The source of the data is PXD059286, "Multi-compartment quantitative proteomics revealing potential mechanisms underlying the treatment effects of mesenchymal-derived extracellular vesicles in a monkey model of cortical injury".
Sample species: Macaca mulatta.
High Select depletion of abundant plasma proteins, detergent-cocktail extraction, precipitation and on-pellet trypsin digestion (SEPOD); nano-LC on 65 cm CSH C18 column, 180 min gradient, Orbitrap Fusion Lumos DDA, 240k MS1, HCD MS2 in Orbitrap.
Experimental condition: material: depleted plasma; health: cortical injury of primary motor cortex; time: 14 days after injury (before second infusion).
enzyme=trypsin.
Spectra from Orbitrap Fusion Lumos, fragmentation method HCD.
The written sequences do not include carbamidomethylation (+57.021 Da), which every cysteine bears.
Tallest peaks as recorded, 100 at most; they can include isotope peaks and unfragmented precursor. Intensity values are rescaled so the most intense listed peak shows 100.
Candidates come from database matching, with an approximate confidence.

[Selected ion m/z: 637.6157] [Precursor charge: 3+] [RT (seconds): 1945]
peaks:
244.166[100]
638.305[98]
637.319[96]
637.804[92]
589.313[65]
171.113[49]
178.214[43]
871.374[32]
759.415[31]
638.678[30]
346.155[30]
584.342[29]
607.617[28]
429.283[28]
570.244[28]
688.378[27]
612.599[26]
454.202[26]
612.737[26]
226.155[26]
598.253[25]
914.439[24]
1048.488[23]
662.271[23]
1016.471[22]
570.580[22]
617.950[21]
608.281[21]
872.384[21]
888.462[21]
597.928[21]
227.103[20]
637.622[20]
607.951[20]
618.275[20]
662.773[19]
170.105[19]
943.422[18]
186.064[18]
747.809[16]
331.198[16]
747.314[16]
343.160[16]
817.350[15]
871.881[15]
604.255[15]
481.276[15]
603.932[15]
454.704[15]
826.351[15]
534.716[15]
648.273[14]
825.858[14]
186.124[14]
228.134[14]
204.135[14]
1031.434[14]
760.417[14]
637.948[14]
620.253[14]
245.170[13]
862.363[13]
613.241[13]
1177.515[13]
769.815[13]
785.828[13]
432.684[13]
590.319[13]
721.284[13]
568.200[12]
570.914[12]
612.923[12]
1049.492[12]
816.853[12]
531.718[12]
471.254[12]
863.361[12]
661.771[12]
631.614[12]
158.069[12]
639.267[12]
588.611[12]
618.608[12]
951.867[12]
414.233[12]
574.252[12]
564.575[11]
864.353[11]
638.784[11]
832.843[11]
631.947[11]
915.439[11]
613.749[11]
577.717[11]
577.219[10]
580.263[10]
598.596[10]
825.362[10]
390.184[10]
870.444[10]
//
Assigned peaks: y2 244.166, y4 429.283, y5 589.313, y6 688.378, y7 759.415, y8 888.462, y9 1048.488, b2 171.113, b3 228.134, b4 343.160, b5 471.254, b6 584.342, b12^2 661.771, y2-18 226.155, y8-18 870.444, y15-17^2 862.363, b10-17^2 568.200, parent-18^3 631.614, int CGK 346.155, int GDKL 414.233, y2 13C 245.170, y5 13C 590.319, parent-18^3 13C 631.947, y7 13C 760.417, y9 13C 1049.492
Best match: AVGDKLPECEAVCGKPK and an iron(III) ion in place of three protons (+52.911 Da), position not fixed by the fragments (90%)